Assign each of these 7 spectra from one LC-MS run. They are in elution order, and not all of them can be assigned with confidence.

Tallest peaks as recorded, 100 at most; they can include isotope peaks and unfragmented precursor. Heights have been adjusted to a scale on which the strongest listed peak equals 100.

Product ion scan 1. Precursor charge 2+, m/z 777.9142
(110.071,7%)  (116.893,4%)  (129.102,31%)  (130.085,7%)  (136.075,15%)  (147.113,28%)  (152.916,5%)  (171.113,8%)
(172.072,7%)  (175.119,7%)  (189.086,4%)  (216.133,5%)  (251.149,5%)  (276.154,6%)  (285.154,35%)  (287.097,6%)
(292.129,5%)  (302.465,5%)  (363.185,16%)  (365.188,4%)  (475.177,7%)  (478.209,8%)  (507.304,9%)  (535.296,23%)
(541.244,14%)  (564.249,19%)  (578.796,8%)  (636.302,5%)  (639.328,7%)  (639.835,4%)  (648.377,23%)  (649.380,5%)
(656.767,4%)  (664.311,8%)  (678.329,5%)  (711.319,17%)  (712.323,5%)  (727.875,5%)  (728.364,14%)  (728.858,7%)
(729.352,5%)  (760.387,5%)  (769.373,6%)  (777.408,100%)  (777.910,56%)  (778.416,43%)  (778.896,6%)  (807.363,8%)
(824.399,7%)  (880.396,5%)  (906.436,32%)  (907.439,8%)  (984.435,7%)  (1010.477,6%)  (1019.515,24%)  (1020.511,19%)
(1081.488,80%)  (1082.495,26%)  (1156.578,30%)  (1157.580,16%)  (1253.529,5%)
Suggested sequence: VANLHIVETVDSEK as its M+1 isotope
Probability correct: 99%
Not ruled out: n/a
Modifications: none
Formula: C67H112N18O24
Species: Nasonia vitripennis
Ions assigned: 777.408 (precursor++) | 777.910 (precursor++ M+1) | 778.416 (precursor++ M+2) | 285.154 (b3) | 906.436 (y8) | 129.102 (y1-H2O) | 1156.578 (y10) | 147.113 (y1) | 1019.515 (y9) | 535.296 (b5) | 648.377 (b6) | 1020.511 (y9 M+1) | 1157.580 (y10 M+1) | 363.185 (y3) | 507.304 (a5) | 578.796 (y10++) | 171.113 (b2) | 907.439 (y8 M+1) | 478.209 (y4) | 807.363 (y7) | 110.071 (immonium H) | 130.085 (y1-NH3) | 276.154 (y2) | 649.380 (b6 M+1) | 727.875 (y13++) | 251.149 (LH internal) | 678.329 (y6) | 365.188 (NLH internal)

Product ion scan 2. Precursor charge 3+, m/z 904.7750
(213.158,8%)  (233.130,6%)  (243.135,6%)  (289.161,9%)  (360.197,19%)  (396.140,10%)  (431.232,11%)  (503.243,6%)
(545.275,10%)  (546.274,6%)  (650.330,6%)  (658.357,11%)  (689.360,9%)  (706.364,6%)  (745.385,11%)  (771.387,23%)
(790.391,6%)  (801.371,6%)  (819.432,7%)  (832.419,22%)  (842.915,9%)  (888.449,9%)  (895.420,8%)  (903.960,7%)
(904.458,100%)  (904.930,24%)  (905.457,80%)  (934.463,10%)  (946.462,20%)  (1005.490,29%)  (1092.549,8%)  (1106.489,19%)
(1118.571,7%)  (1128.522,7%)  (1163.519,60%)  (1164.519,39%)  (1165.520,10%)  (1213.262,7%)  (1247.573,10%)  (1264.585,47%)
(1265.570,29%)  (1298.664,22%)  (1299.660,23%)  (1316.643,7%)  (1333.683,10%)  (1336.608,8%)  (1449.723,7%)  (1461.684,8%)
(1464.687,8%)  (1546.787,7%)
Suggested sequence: NKNVESVYALESLTGC(+57.02)NSSLNAANR as its M+1 isotope
Probability correct: 99%
Not ruled out: n/a
Modifications: carbamidomethylation on C16
Formula: C111H183N35O42S
Ions assigned: 1163.519 (y11) | 1164.519 (y11 M+1) | 1005.490 (b9) | 771.387 (b7) | 832.419 (y8) | 946.462 (y9) | 1106.489 (y10) | 360.197 (y3) | 658.357 (y6) | 431.232 (y4) | 745.385 (y7) | 1165.520 (y11 M+2) | 934.463 (b8) | 545.275 (y5) | 289.161 (y2) | 1464.687 (y14) | 1316.643 (b12-H2O) | 1128.522 (y21++) | 1118.571 (b10) | 546.274 (y5 M+1) | 503.243 (b9++)

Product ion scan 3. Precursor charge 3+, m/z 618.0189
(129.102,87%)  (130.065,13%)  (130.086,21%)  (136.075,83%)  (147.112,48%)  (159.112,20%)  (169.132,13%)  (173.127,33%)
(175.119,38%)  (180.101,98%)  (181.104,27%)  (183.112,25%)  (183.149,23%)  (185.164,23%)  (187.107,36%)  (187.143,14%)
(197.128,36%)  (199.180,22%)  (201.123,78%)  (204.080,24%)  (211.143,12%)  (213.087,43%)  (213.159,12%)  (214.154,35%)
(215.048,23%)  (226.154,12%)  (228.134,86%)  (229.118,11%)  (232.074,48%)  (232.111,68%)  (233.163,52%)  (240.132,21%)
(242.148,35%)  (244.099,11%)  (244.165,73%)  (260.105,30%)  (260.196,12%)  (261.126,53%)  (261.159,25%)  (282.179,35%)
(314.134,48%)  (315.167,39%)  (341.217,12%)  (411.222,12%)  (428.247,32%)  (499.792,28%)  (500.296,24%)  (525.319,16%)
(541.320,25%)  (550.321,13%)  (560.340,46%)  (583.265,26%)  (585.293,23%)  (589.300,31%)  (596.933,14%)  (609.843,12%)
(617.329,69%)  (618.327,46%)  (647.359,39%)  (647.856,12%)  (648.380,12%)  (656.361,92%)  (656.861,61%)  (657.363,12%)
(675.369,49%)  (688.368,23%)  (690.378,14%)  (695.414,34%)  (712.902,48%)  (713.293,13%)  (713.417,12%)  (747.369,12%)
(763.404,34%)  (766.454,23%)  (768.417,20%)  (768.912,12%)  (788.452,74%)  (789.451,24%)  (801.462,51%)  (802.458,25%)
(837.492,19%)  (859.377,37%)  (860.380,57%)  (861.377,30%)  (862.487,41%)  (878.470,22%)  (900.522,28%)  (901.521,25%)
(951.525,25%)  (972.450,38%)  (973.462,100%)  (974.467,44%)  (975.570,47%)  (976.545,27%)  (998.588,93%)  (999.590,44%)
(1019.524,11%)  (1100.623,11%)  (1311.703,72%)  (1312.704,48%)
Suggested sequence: no confident match

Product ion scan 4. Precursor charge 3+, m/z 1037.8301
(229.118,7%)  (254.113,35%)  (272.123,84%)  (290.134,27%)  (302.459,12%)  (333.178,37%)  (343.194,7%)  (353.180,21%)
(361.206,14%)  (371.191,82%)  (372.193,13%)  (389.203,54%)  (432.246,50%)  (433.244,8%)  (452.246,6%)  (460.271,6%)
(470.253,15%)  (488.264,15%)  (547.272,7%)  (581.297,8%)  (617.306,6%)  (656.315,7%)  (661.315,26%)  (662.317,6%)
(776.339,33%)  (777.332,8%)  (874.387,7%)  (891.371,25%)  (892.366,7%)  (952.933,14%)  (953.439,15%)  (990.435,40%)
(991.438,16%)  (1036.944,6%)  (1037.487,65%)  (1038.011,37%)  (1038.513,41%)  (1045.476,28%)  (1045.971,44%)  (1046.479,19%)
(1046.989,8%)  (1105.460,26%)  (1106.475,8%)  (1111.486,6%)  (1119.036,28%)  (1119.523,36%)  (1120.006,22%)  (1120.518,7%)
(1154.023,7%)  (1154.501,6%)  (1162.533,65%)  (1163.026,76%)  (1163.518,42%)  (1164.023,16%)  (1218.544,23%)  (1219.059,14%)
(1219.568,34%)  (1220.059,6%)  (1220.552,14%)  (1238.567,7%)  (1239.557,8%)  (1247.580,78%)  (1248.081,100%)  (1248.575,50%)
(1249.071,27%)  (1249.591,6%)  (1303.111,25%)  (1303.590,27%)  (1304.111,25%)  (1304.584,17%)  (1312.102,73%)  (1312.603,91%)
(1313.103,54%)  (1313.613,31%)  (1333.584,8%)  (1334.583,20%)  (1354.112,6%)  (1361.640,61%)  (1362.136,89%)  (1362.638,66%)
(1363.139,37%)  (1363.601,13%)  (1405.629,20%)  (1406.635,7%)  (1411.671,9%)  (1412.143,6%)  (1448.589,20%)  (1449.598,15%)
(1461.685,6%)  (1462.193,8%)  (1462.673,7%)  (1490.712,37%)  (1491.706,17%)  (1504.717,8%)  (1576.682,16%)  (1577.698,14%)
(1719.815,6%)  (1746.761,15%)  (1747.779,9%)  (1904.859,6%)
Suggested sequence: STTVVEGLSFGQSAGLKDDLDVDDNDVGEK as its M+1 isotope
Probability correct: 99%
Not ruled out: n/a
Modifications: none
Formula: C130H208N34O54
Species: Nasonia vitripennis
Ions assigned: 1248.081 (y24++ M+1) | 1312.603 (y25++ M+1) | 1362.136 (y26++ M+1) | 272.123 (b3-H2O) | 371.191 (b4-H2O) | 1247.580 (y24++) | 1163.026 (y22++ M+1) | 1312.102 (y25++) | 1362.638 (y26++ M+2) | 1037.487 (precursor+++) | 1162.533 (y22++) | 1361.640 (y26++) | 1313.103 (y25++ M+2) | 389.203 (b4) | 432.246 (y4) | 1248.575 (y24++ M+2) | 1045.971 (y20++ M+1) | 1163.518 (y22++ M+2) | 990.435 (y9) | 333.178 (y3) | 1363.139 (y26++ M+3) | 776.339 (y7) | 1313.613 (y25++ M+3) | 1045.476 (y20++) | 1119.036 (y21++) | 1303.590 (y25-NH3++) | 1249.071 (y24++ M+3) | 290.134 (b3) | 661.315 (y6) | 1105.460 (y10) | 1303.111 (y25-H2O++) | 891.371 (y8) | 1218.544 (y11) | 1334.583 (y12 M+1) | 1448.589 (y13) | 1046.479 (y20++ M+2) | 1576.682 (y14) | 1164.023 (y22++ M+3) | 991.438 (y9 M+1) | 470.253 (b5-H2O) | 953.439 (y18++ M+1) | 488.264 (b5) | 1449.598 (y13 M+1) | 361.206 (a4) | 1577.698 (y14 M+1) | 952.933 (y18++) | 372.193 (b4-H2O M+1) | 1462.193 (y28++ M+1) | 1333.584 (y12) | 1046.989 (y20++ M+3) | 547.272 (y5) | 656.315 (b7-H2O) | 1238.567 (y24-H2O++) | 229.118 (VE internal) | 1154.023 (y22-NH3++) | 662.317 (y6 M+1) | 1461.685 (y28++) | 617.306 (b6) | 1904.859 (y18)

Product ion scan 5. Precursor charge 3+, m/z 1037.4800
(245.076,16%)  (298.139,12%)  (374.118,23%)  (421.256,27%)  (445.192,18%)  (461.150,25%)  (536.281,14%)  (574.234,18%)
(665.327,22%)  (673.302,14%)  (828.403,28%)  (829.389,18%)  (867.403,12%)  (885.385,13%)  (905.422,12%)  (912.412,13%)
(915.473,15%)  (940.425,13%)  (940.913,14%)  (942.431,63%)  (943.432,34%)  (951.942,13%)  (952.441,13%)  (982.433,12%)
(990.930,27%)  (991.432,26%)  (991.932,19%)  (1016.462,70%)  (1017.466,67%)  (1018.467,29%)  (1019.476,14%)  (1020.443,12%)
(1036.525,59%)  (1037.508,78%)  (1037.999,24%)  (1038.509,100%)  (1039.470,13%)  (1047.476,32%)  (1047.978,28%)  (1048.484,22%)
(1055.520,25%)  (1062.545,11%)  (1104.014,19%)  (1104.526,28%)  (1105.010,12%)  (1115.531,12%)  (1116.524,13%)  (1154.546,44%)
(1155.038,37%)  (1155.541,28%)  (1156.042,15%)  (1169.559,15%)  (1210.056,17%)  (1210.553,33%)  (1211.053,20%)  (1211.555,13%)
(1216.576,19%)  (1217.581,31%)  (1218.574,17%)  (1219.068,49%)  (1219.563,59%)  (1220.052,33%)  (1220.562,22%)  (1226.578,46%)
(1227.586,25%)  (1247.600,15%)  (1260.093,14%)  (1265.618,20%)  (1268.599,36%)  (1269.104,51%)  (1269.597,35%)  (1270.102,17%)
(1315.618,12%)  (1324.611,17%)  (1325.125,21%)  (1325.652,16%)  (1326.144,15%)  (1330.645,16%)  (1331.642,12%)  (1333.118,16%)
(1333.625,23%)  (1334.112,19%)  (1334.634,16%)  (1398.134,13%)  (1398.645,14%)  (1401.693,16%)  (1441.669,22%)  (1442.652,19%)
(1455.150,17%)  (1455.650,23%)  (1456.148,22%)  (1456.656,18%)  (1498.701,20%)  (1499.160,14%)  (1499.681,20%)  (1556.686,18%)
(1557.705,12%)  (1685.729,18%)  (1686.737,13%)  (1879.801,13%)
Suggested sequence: LSDEEVETLLTGHEDSQGNINYEDFVR as its M+1 isotope
Probability correct: 99%
Not ruled out: n/a
Modifications: none
Formula: C132H201N35O52
Species: Nasonia vitripennis
Ions assigned: 1016.462 (b9) | 1017.466 (b9 M+1) | 942.431 (y7) | 1219.563 (y21++ M+1) | 1269.104 (y22++ M+1) | 1219.068 (y21++) | 1226.578 (y10) | 1154.546 (y20++) | 1155.038 (y20++ M+1) | 1268.599 (y22++) | 1269.597 (y22++ M+2) | 943.432 (y7 M+1) | 1210.553 (y21-NH3++) | 1047.476 (y18++) | 1018.467 (b9 M+2) | 1047.978 (y18++ M+1) | 1155.541 (y20++ M+2) | 990.930 (y17++) | 421.256 (y3) | 991.432 (y17++ M+1) | 1227.586 (y10 M+1) | 1055.520 (y8) | 461.150 (SDEE internal) | 1455.650 (y25++ M+1) | 1333.625 (y23++ M+1) | 374.118 (DEE internal) | 1048.484 (y18++ M+2) | 1456.148 (y25++ M+2) | 1441.669 (y12) | 665.327 (y5) | 1211.053 (y21-NH3++ M+1) | 991.932 (y17++ M+2) | 1104.014 (y19++) | 574.234 (b5) | 1456.656 (y25++ M+3) | 1685.729 (y14) | 445.192 (b4) | 1556.686 (y13) | 1210.056 (y21-H2O++) | 1455.150 (y25++) | 1324.611 (y23-NH3++) | 1270.102 (y22++ M+3) | 1333.118 (y23++) | 245.076 (DE internal) | 1169.559 (y9) | 1156.042 (y20++ M+3) | 536.281 (y4) | 1260.093 (y22-NH3++) | 1019.476 (b9 M+3) | 673.302 (b6) | 940.425 (y16++) | 1211.555 (y21-NH3++ M+2) | 1686.737 (y14 M+1) | 1879.801 (y16) | 885.385 (b8-H2O) | 298.139 (b3-H2O) | 982.433 (y17-NH3++)

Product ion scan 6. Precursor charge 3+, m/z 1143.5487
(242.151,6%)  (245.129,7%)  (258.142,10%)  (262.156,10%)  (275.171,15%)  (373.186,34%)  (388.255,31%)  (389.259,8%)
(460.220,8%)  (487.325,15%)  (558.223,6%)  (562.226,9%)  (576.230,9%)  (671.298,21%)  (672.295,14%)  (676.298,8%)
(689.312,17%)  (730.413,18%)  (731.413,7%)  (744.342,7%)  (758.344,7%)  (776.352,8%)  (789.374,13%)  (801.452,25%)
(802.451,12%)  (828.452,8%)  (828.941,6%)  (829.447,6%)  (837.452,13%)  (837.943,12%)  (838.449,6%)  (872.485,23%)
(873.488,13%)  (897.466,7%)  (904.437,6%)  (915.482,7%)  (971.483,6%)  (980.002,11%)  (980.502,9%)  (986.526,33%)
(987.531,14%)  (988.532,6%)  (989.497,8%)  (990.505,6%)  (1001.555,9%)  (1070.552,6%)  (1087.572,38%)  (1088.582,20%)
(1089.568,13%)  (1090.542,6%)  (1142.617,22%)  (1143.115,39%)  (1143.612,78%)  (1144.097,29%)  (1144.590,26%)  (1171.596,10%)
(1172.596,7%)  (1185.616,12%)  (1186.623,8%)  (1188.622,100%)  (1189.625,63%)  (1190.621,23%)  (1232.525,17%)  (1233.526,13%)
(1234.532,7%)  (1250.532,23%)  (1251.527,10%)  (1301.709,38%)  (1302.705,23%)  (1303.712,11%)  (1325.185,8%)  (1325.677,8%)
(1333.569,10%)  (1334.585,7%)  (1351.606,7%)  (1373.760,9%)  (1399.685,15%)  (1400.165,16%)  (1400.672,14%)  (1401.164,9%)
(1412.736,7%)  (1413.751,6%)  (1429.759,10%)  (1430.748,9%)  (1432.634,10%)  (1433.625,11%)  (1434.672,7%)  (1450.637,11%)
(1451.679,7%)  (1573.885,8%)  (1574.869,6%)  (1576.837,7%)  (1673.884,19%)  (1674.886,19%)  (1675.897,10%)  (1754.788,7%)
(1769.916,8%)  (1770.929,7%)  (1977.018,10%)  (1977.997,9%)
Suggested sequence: ETSSGNISC(+57.02)TNVTVTDSPFQITTNAANEVLQK as its M+2 isotope
Probability correct: 99%
Not ruled out: n/a
Modifications: carbamidomethylation on C9
Formula: C142H232N40O56S
Species: Nasonia vitripennis
Ions assigned: 1188.622 (y11) | 1189.625 (y11 M+1) | 1087.572 (y10) | 1301.709 (y12) | 373.186 (PFQ internal) | 986.526 (y9) | 388.255 (y3) | 801.452 (y7) | 872.485 (y8) | 1250.532 (b12) | 1302.705 (y12 M+1) | 1190.621 (y11 M+2) | 671.298 (b7-H2O) | 1088.582 (y10 M+1) | 1674.886 (y15 M+1) | 1673.884 (y15) | 730.413 (y6) | 1232.525 (b12-H2O) | 689.312 (b7) | 275.171 (y2) | 487.325 (y4) | 987.531 (y9 M+1) | 837.452 (y15++) | 1233.526 (b12-H2O M+1) | 873.488 (y8 M+1) | 802.451 (y7 M+1) | 1433.625 (b14-NH3) | 1303.712 (y12 M+2) | 980.002 (y18-H2O++) | 1450.637 (b14) | 1432.634 (b14-H2O) | 1171.596 (y11-NH3) | 1251.527 (b12 M+1) | 1333.569 (b13-H2O) | 1977.018 (y18) | 1429.759 (y13) | 1675.897 (y15 M+2) | 258.142 (y2-NH3) | 576.230 (b6) | 980.502 (y18-H2O++ M+1) | 389.259 (y3 M+1) | 460.220 (SPFQ internal) | 828.452 (y15-H2O++) | 776.352 (b8) | 1412.736 (y13-NH3) | 1172.596 (y11-NH3 M+1) | 1234.532 (b12-H2O M+2) | 731.413 (y6 M+1) | 758.344 (b8-H2O) | 1351.606 (b13) | 1576.837 (y14) | 245.129 (PF internal) | 828.941 (y15-NH3++) | 988.532 (y9 M+2) | 1070.552 (y10-NH3) | 1413.751 (y13-NH3 M+1) | 829.447 (y15-NH3++ M+1) | 558.223 (b6-H2O) | 242.151 (QI internal)

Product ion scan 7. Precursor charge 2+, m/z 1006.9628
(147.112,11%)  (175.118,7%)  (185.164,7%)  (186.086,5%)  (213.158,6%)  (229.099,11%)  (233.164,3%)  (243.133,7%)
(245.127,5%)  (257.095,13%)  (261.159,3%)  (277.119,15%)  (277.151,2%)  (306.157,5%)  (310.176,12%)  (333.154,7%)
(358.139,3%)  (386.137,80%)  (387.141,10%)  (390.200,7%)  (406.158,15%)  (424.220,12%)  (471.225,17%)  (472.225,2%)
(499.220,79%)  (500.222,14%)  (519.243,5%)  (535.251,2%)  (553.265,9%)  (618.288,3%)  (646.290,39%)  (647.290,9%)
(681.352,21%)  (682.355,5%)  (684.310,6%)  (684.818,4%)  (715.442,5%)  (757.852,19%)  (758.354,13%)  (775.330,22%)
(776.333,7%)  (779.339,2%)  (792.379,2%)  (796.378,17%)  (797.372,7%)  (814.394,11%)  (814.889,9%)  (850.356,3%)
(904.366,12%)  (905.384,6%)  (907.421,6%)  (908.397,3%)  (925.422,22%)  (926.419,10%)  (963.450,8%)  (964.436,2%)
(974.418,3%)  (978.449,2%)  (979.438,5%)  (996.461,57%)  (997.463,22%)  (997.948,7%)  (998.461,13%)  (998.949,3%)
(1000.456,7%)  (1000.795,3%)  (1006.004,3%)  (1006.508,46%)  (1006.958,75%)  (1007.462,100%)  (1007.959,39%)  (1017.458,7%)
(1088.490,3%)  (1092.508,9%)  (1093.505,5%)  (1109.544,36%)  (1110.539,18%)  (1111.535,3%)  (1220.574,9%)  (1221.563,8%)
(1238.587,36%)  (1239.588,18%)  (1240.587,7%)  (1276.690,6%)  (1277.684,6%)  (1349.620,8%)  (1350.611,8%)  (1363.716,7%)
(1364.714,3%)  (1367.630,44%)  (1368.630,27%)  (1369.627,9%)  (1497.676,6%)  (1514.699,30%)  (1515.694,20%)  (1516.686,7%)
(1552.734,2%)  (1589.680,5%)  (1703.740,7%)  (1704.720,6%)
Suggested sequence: C(+39.99)LELFEELAEDKENYK
Probability correct: 75%
Not ruled out: n/a
Ions assigned: 1007.462 (precursor++ M+1) | 386.137 (b3) | 499.220 (b4) | 1006.958 (precursor++) | 996.461 (y8) | 1367.630 (y11) | 646.290 (b5) | 1007.959 (precursor++ M+2) | 1109.544 (y9) | 1238.587 (y10) | 1514.699 (y12) | 1368.630 (y11 M+1) | 775.330 (b6) | 925.422 (y7) | 997.463 (y8 M+1) | 681.352 (y5) | 1515.694 (y12 M+1) | 757.852 (y12++) | 1110.539 (y9 M+1) | 1239.588 (y10 M+1) | 796.378 (y6) | 471.225 (a4) | 406.158 (FEE internal) | 277.119 (FE internal) | 500.222 (b4 M+1) | 758.354 (y12++ M+1) | 998.461 (y8 M+2) | 257.095 (b2) | 904.366 (b7) | 310.176 (y2) | 424.220 (y3) | 229.099 (a2) | 814.394 (y13++) | 147.112 (y1) | 926.419 (y7 M+1) | 387.141 (b3 M+1) | 647.290 (b5 M+1) | 553.265 (y4) | 1220.574 (y10-H2O) | 814.889 (y13++ M+1) | 1092.508 (y9-NH3) | 1369.627 (y11 M+2) | 1349.620 (y11-H2O) | 997.948 (precursor-H2O++) | 1240.587 (y10 M+2) | 390.200 (ELF internal) | 1703.740 (b14) | 1516.686 (y12 M+2) | 1017.458 (b8) | 776.333 (b6 M+1) | 243.133 (LE internal) | 684.310 (y11++) | 1497.676 (y12-NH3) | 907.421 (y7-H2O) | 979.438 (y8-NH3) | 519.243 (ELFE internal) | 682.355 (y5 M+1) | 1093.505 (y9-NH3 M+1) | 684.818 (y11++ M+1) | 233.164 (LF-CO internal) | 1088.490 (b9) | 261.159 (LF internal) | 908.397 (y7-NH3) | 358.139 (a3) | 1111.535 (y9 M+2) | 535.251 (y4-H2O) | 978.449 (y8-H2O) | 472.225 (a4 M+1)

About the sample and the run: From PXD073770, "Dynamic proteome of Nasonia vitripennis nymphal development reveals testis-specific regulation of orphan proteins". The analysed material came from Nasonia vitripennis. Protein digestion was performed with trypsin. Recorded on Q Exactive HF.